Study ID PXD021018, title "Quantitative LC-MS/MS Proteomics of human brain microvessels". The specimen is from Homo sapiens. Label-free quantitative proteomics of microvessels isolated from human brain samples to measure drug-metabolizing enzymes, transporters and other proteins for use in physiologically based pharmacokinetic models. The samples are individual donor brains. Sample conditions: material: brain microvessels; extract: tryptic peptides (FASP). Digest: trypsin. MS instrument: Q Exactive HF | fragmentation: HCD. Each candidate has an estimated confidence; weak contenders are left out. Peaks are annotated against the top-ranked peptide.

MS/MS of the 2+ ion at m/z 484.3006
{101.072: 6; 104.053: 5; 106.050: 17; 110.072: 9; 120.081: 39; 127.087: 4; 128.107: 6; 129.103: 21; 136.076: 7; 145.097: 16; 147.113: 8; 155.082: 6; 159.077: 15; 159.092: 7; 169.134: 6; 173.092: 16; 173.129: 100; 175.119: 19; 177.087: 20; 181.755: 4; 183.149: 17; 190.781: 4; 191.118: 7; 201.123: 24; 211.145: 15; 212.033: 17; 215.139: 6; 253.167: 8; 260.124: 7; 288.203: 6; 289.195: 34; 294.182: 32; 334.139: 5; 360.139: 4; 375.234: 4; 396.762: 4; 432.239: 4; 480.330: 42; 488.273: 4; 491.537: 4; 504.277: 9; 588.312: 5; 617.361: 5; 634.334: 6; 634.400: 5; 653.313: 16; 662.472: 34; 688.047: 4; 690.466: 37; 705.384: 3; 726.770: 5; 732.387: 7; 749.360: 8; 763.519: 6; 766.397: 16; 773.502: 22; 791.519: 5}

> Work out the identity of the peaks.
- 106.050: y1
- 177.087: y2
- 488.273: y5
- 480.330: b4
- 289.195: b5 2+
- 690.466: b6
- 791.519: b7
- 159.077: y2-H2O
- 260.124: y3-H2O
- 253.167: b2-NH3
- 773.502: b7-H2O
- 662.472: a6
- 763.519: a7

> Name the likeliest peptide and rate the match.
1) LRPIPITAS (secure, 99%)

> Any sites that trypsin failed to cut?
The peptide contains none.

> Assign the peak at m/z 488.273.
m/z 488.273 is identified as y5, representing the last 5 residues (PITAS), charge 1+.

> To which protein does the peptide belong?
Integrin alpha-6 (ITGA6, P23229), residues 616 to 624.